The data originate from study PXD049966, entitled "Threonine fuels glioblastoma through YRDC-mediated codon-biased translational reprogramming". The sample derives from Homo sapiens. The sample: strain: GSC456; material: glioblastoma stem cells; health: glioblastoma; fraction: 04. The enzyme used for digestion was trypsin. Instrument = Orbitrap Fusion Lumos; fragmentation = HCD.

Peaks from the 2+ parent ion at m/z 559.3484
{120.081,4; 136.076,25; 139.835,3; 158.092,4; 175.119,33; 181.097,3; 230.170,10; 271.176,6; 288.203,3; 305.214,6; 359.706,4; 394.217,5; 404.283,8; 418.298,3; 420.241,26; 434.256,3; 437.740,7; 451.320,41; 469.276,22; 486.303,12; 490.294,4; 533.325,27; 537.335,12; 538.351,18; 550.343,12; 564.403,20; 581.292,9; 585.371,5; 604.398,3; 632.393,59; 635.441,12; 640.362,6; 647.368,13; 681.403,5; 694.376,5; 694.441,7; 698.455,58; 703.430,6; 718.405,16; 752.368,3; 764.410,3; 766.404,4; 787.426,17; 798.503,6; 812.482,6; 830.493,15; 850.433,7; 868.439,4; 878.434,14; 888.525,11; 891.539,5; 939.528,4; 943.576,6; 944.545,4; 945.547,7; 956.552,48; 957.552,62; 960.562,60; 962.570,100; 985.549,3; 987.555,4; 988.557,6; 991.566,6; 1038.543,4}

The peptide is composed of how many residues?
It has 7 residues.

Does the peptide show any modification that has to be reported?
Yes, it has a TMTpro tag on the N-terminus.

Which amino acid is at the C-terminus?
The residue is arginine (R).

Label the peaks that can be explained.
175.119 y1 +R, 288.203 y2 +L, 486.303 y4 +PT, 585.371 y5 +V, 698.455 y6 +I, 420.241 b1 +[+304.2071]-D, 533.325 b2 +I, 632.393 b3 +V, 830.493 b5 +PT, 943.576 b6 +L, 158.092 y1-NH3, 271.176 y2-NH3, 469.276 y4-NH3, 812.482 b5-H2O, 604.398 a3, 550.343 precursor-H2O^2, 305.214 cleaved tag

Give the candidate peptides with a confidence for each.
[+304.2071]-DIVPTLR - 0.90

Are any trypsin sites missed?
Missed cleavages: none.

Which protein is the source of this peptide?
2-hydroxyacyl-CoA lyase 2 (ILVBL, A1L0T0), residues 184 to 190.

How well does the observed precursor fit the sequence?
theoretical_mz=559.3487; error=-0.4 ppm.